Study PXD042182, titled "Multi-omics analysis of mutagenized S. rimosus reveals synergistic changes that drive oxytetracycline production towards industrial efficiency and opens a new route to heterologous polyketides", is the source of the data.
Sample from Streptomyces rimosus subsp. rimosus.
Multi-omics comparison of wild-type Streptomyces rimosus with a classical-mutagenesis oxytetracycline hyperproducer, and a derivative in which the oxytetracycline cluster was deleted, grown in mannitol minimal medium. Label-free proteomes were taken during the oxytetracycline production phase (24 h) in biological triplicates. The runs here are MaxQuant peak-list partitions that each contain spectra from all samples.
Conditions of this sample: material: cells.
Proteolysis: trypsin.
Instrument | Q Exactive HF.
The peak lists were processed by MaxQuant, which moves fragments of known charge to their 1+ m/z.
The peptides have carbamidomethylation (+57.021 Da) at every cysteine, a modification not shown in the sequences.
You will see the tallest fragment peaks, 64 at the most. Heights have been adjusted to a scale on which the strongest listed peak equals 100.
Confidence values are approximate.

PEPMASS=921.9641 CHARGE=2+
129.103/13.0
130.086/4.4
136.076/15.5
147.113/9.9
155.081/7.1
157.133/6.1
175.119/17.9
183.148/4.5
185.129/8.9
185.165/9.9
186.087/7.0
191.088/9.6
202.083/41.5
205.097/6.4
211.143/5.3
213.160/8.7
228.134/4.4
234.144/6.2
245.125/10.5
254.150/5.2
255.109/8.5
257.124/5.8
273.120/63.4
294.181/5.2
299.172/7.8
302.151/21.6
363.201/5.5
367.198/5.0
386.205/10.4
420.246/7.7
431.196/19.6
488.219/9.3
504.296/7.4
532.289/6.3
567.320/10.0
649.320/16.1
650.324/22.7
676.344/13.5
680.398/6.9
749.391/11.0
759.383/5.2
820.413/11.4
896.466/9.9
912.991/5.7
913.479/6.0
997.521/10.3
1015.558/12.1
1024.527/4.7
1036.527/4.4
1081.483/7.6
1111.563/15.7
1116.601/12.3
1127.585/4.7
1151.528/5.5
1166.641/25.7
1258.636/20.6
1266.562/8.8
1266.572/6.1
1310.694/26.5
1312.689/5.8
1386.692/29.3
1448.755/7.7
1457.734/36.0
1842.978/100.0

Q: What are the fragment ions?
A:
147.113: y1+
234.144: y2+
420.246: y4+
567.320: y5+
680.398: y6+
1024.527: y9+
1111.563: y10+
1258.636: y11+
1386.692: y13+
1457.734: y14+
202.083: b2+
273.120: b3+
386.205: b4+
129.103: y1-H2O+
130.086: y1-NH3+
255.109: b3-H2O+
245.125: a3+

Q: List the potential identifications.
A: NSAIAGAFSNTELFSVSK (99%)

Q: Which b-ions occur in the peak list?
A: b2, b3 and b4.

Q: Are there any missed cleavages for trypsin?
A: No site was missed.

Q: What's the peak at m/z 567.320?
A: m/z 567.320 represents y5+, namely the last 5 residues (FSVSK), charge 1+.

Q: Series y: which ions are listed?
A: y1, y2, y4, y5, y6, y9, y10, y11, y13 and y14.